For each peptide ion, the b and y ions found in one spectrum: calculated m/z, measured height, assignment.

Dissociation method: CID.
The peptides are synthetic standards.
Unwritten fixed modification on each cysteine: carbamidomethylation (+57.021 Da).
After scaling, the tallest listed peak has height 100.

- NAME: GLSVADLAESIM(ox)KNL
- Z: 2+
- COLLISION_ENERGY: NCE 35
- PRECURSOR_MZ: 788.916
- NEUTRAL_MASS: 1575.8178
- 374.240 <17> y_3
- 521.275 <17> y_4
- 543.277 <17> b_6
- 656.361 <33> b_7
- 666.347 <100> b_13(2+)
- 721.391 <83> y_6
- 727.398 <50> b_8
- 760.405 <33> y_14(2+)
- 850.434 <33> y_7
- 856.441 <67> b_9
- 921.471 <33> y_8
- 943.473 <17> b_10
- 1056.557 <17> b_11
- 1203.593 <67> b_12
- 1331.688 <33> b_13
$$$$

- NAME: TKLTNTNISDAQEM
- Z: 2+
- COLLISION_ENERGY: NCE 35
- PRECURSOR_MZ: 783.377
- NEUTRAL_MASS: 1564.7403
- 230.150 <2> b_2
- 279.101 <7> y_2
- 343.234 <4> b_3
- 407.159 <9> y_3
- 444.282 <15> b_4
- 478.197 <6> y_4
- 487.269 <1> b_9(2+)
- 544.783 <5> b_10(2+)
- 558.325 <12> b_5
- 580.301 <3> b_11(2+)
- 593.224 <7> y_5
- 644.331 <19> b_12(2+)
- 659.372 <24> b_6
- 680.256 <51> y_6
- 708.852 <100> b_13(2+)
- 732.854 <3> y_13(2+)
- 773.415 <9> b_7
- 793.340 <6> y_7
- 886.499 <97> b_8
- 907.383 <13> y_8
- 973.531 <26> b_9
- 1008.430 <12> y_9
- 1088.558 <30> b_10
- 1122.473 <10> y_10
- 1159.595 <35> b_11
- 1223.521 <8> y_11
- 1287.654 <60> b_12
- 1336.605 <12> y_12
- 1416.697 <2> b_13
$$$$

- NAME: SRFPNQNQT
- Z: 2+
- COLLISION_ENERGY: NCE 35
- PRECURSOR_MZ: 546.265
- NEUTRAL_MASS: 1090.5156
- 244.140 <14> b_2
- 248.124 <2> y_2
- 362.167 <5> y_3
- 391.209 <13> b_3
- 422.707 <5> b_7(2+)
- 486.736 <100> b_8(2+)
- 488.262 <4> b_4
- 490.226 <2> y_4
- 502.749 <2> y_8(2+)
- 602.305 <5> b_5
- 604.269 <2> y_5
- 701.321 <9> y_6
- 730.363 <16> b_6
- 844.406 <9> b_7
- 848.390 <21> y_7
- 972.465 <2> b_8
$$$$

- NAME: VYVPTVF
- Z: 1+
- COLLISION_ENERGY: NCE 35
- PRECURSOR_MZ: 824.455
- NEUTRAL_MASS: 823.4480
- 265.155 <3> y_2
- 362.207 <2> b_3
- 463.255 <99> y_4
- 560.308 <12> b_5
- 562.324 <9> y_5
- 659.376 <100> b_6
$$$$

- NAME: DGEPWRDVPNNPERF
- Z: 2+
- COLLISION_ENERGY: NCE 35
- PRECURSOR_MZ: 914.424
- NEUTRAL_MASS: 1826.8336
- 322.187 <2> y_2
- 548.283 <2> y_4
- 741.331 <7> b_6
- 763.879 <31> y_12(2+)
- 828.400 <1> y_13(2+)
- 831.885 <6> b_14(2+)
- 856.911 <100> y_14(2+)
- 873.421 <9> y_7
- 955.427 <5> b_8
- 972.490 <21> y_8
- 1087.517 <3> y_9
- 1166.522 <1> b_10
- 1280.565 <3> b_11
- 1506.661 <2> b_13
$$$$

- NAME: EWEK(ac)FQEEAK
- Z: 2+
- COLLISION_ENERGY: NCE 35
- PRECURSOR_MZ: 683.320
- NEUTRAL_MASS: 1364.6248
- 218.150 <7> y_2
- 316.129 <3> b_2
- 347.193 <10> y_3
- 445.172 <3> b_3
- 461.237 <8> y_7(2+)
- 476.235 <37> y_4
- 525.759 <20> y_8(2+)
- 604.294 <57> y_5
- 610.267 <1> b_9(2+)
- 615.277 <4> b_4
- 618.798 <3> y_9(2+)
- 751.362 <100> y_6
- 762.346 <4> b_5
- 890.404 <4> b_6
- 921.468 <34> y_7
- 1019.447 <3> b_7
- 1050.510 <19> y_8
- 1148.490 <3> b_8
- 1219.527 <5> b_9
$$$$

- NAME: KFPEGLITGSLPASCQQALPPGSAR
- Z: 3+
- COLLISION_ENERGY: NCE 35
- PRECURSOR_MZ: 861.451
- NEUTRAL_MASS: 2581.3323
- 292.661 <3> y_6(2+)
- 390.210 <1> y_4
- 487.262 <3> y_5
- 584.315 <100> y_6
- 636.312 <1> y_12(2+)
- 656.369 <1> b_13(2+)
- 672.372 <4> b_6
- 697.399 <12> y_7
- 699.885 <2> b_14(2+)
- 720.357 <14> y_14(2+)
- 768.436 <9> y_8
- 776.899 <3> y_15(2+)
- 779.900 <2> b_15(2+)
- 785.456 <4> b_7
- 820.415 <2> y_16(2+)
- 843.930 <11> b_16(2+)
- 848.925 <3> y_17(2+)
- 886.503 <2> b_8
- 896.495 <4> y_9
- 899.449 <5> y_18(2+)
- 907.959 <4> b_17(2+)
- 943.525 <17> b_9
- 955.991 <2> y_19(2+)
- 1000.019 <72> b_19(2+)
- 1012.533 <1> y_20(2+)
- 1024.553 <2> y_10
- 1030.557 <3> b_10
- 1041.044 <1> y_21(2+)
- 1048.546 <2> b_20(2+)
- 1097.072 <1> b_21(2+)
- 1125.583 <4> b_22(2+)
- 1143.641 <8> b_11
- 1154.092 <3> y_23(2+)
- 1169.099 <1> b_23(2+)
- 1184.584 <1> y_11
- 1204.618 <3> b_24(2+)
- 1227.626 <3> y_24(2+)
- 1311.731 <1> b_13
- 1439.706 <2> y_14
- 1999.032 <1> b_19
$$$$

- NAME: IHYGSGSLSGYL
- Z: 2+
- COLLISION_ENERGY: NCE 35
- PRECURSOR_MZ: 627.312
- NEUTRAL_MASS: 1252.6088
- 251.150 <3> b_2
- 295.165 <9> y_2
- 308.148 <6> b_6(2+)
- 352.187 <7> y_3
- 408.206 <1> b_8(2+)
- 414.214 <3> b_3
- 439.219 <12> y_4
- 451.722 <2> b_9(2+)
- 471.235 <8> b_4
- 480.233 <10> b_10(2+)
- 552.303 <66> y_5
- 558.267 <6> b_5
- 561.764 <100> b_11(2+)
- 570.770 <25> y_11(2+)
- 615.289 <7> b_6
- 639.335 <1> y_6
- 696.356 <4> y_7
- 702.321 <6> b_7
- 783.388 <5> y_8
- 815.405 <19> b_8
- 840.410 <7> y_9
- 902.437 <25> b_9
- 959.458 <27> b_10
- 1003.473 <10> y_10
- 1122.521 <18> b_11
- 1140.532 <1> y_11
$$$$

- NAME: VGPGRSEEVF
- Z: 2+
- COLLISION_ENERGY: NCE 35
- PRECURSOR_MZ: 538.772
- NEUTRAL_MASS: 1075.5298
- 166.086 <7> y_1
- 265.155 <7> y_2
- 342.177 <1> b_7(2+)
- 406.698 <38> b_8(2+)
- 456.233 <100> b_9(2+)
- 460.727 <88> y_8(2+)
- 467.272 <4> b_5
- 489.238 <19> y_9(2+)
- 554.305 <1> b_6
- 683.347 <6> b_7
- 812.390 <37> b_8
- 823.394 <2> y_7
- 911.458 <31> b_9
- 920.447 <4> y_8
- 977.469 <3> y_9
$$$$

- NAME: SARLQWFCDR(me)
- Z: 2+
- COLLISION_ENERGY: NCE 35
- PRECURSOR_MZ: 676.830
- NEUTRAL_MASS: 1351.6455
- 189.135 <2> y_1
- 304.162 <3> y_2
- 315.178 <10> b_3
- 371.703 <2> b_6(2+)
- 399.174 <1> y_5(2+)
- 428.262 <8> b_4
- 445.238 <3> b_7(2+)
- 463.203 <2> y_6(2+)
- 464.192 <10> y_3
- 525.253 <3> b_8(2+)
- 556.320 <16> b_5
- 582.766 <8> b_9(2+)
- 597.795 <9> y_8(2+)
- 611.261 <21> y_4
- 633.314 <9> y_9(2+)
- 742.399 <11> b_6
- 797.340 <33> y_5
- 889.468 <15> b_7
- 925.398 <20> y_6
- 1038.483 <26> y_7
- 1049.499 <7> b_8
- 1164.526 <100> b_9
$$$$

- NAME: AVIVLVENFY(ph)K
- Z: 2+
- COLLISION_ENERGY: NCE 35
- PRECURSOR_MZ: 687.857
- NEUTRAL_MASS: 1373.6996
- 284.197 <29> b_3
- 383.265 <40> b_4
- 390.142 <23> y_2
- 496.349 <60> b_5
- 537.211 <15> y_3
- 546.262 <5> y_8(2+)
- 595.418 <59> b_6
- 602.804 <51> y_9(2+)
- 651.254 <55> y_4
- 652.339 <10> y_10(2+)
- 724.460 <33> b_7
- 780.296 <69> y_5
- 838.503 <9> b_8
- 879.365 <100> y_6
- 985.572 <21> b_9
- 992.449 <84> y_7
- 1091.517 <48> y_8
- 1204.601 <15> y_9
- 1228.601 <8> b_10
$$$$